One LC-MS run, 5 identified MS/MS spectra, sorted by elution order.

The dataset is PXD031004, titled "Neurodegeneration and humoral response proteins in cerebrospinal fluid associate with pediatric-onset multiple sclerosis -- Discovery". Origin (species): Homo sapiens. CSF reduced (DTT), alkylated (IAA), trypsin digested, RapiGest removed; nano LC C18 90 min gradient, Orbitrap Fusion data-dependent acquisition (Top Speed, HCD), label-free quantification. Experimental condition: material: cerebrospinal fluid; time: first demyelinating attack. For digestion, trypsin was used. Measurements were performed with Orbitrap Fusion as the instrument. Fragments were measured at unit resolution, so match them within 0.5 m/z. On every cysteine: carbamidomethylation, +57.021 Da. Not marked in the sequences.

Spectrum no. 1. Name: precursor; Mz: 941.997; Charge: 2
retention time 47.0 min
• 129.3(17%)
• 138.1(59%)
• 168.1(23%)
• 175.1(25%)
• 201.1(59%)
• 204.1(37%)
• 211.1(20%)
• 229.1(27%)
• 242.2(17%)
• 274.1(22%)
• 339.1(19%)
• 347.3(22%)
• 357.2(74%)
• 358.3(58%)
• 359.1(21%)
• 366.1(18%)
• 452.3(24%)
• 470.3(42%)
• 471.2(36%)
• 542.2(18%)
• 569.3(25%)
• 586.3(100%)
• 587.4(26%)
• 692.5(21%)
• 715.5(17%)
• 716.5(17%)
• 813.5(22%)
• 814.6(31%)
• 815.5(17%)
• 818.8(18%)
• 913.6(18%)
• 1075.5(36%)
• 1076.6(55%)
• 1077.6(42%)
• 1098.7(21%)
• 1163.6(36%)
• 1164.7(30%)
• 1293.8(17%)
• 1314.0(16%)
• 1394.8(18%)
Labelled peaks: 175.1 = y1 +R | 569.3 = y5 | 1076.6 = b10 | 1394.8 = y12-H2O | 1077.6 = b10 isotope
Sequence: RGGSLPSRHQTHGSHLR
P(correct): 90%
Matched intensity: 14%
Cleavages seen: 3 of 16
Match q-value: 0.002
Neutral mass: 1881.979 Da
Residues whose order the peaks leave open: R1-Q10, T11-H12, G13-L16

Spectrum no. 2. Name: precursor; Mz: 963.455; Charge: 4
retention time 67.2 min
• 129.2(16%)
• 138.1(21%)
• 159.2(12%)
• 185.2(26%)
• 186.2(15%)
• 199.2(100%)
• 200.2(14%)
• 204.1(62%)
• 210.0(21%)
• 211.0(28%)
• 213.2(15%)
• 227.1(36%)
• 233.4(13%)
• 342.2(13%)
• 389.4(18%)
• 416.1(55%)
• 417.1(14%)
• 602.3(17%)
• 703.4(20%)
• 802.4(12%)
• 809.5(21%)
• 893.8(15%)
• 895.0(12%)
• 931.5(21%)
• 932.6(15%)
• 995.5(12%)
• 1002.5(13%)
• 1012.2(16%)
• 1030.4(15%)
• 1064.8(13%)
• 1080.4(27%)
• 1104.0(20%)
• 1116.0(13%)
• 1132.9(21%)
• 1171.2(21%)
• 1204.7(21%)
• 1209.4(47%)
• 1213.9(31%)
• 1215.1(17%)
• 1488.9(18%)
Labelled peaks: 204.1 = y2 +GK | 416.1 = y4 +PD | 602.3 = y5 +W | 703.4 = y6 +T | 802.4 = y7 +V | 931.5 = y8 +E | 1080.4 = y20^2 | 1116.0 = y21^2 +A | 1213.9 = y23^2 +PV | 809.5 = y23^3 | 1132.9 = y31^3 | 227.1 = b2 +II | 342.2 = b3 +D | 1002.5 = y19-H2O^2 | 199.2 = a2 | 1030.4 = y9 or y28^3 | 1204.7 = y11 or y23-H2O^2 | 159.2 = immonium W | 417.1 = y4 isotope | 932.6 = y8 isotope
Sequence: IIDGGSGYLCEMEPVAHFGLGKDEASSVEVTWPDGK
P(correct): 90%
Matched intensity: 59%
Cleavages seen: 12 of 35
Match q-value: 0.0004
Neutral mass: 3849.791 Da
Residues whose order the peaks leave open: S6-E13, P14-V15, H17-V28, P33-D34, G35-K36

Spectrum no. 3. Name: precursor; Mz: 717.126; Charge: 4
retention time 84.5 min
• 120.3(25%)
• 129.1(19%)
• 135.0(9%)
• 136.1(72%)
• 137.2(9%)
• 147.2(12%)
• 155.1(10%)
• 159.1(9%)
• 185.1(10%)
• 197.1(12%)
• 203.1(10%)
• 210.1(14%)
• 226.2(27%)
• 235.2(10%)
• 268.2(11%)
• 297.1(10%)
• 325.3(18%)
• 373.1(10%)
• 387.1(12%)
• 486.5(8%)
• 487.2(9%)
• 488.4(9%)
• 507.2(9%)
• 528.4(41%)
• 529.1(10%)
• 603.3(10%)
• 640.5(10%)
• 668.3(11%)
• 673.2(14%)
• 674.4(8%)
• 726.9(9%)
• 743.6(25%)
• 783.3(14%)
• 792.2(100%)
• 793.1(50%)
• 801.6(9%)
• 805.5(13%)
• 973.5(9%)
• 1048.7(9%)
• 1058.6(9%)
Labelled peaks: 147.2 = y1 +K | 487.2 = y5 | 673.2 = y7 +AD | 801.6 = y8 +K | 1058.6 = y10 +AW | 743.6 = y15^2 | 792.2 = y16^2 +P | 528.4 = y16^3 | 973.5 = b9 | 129.1 = y1-H2O | 325.3 = y3-H2O | 155.1 = b2-H2O | 268.2 = b3-H2O | 640.5 = b6-H2O | 120.3 = immonium F | 136.1 = immonium Y | 159.1 = immonium W
Sequence: ATLVCLISDFYPGAVTVAWKADGSPVK
P(correct): 90%
Matched intensity: 58%
Cleavages seen: 8 of 26
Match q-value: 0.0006
Neutral mass: 2864.475 Da
Residues whose order the peaks leave open: A1-D9, F10-Y11, G13-V17, A18-W19, A21-D22, G23-V26

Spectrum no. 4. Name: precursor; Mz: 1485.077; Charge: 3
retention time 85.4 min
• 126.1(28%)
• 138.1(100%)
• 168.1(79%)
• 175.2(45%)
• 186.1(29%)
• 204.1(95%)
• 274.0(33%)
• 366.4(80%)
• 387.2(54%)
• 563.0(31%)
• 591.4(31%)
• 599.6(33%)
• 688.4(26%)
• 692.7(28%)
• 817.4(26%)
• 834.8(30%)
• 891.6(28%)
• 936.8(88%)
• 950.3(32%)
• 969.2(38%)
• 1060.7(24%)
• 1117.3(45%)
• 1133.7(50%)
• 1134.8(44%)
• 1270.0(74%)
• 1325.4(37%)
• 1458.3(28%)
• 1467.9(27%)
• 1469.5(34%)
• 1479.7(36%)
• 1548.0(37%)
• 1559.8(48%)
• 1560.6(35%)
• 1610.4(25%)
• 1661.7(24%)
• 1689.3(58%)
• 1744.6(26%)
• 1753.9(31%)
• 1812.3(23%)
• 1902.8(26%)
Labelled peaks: 175.2 = y1 +R | 387.2 = y3 +VL | 891.6 = y7 | 1133.7 = y9 +NQ | 692.7 = y11^2 +HL | 1661.7 = y13 +DY | 936.8 = y15^2 +PL | 1060.7 = y17^2 +TF | 1270.0 = y21^2 | 1559.8 = y27^2 | 1689.3 = y30^2 +GTT | 591.4 = b5 | 1458.3 = y25-H2O^2 | 688.4 = b6-NH3 | 817.4 = b7-NH3 | 1134.8 = y9 isotope
Sequence: AGFEWNEDGAGTTPSPGLQPAHLTFPLDYHLNQPFIFVLR
P(correct): 90%
Matched intensity: 40%
Cleavages seen: 12 of 39
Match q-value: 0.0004
Neutral mass: 4452.209 Da
Residues whose order the peaks leave open: A1-W5, N6-A10, G11-T13, P14-Q19, P20-L23, T24-F25, P26-L27, D28-Y29, H30-L31, N32-Q33, P34-F37, V38-L39

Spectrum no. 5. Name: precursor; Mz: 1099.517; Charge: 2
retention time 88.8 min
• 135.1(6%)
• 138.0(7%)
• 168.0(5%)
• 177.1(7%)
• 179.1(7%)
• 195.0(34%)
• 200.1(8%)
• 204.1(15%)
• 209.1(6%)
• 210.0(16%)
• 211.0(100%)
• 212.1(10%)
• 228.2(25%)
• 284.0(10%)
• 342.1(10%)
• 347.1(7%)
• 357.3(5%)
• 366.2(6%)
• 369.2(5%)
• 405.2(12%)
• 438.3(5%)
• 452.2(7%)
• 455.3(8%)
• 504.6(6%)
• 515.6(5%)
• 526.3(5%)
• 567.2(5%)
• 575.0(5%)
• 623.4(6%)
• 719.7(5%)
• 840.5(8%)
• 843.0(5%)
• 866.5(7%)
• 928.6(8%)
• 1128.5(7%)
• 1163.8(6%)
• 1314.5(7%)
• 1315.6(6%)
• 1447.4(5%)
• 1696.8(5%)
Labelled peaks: 204.1 = y2 +GK | 452.2 = y4 +FT | 567.2 = y5 +D | 1128.5 = y10 | 1314.5 = y11 +W | 228.2 = b2 +NL | 342.1 = b3 +N | 455.3 = b4 +L | 210.0 = b2-H2O | 211.0 = b2-NH3 | 438.3 = b4-NH3 | 623.4 = b7-NH3 | 866.5 = b9-H2O | 200.1 = a2 | 928.6 = y8 or y17^2 | 1315.6 = y11 isotope
Sequence: NLNLGGAMIWSIDMDDFTGK
P(correct): 90%
Matched intensity: 57%
Cleavages seen: 8 of 19
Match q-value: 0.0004
Neutral mass: 2197.019 Da
Residues whose order the peaks leave open: N1-L2, G5-I9, S11-D15, F17-T18, G19-K20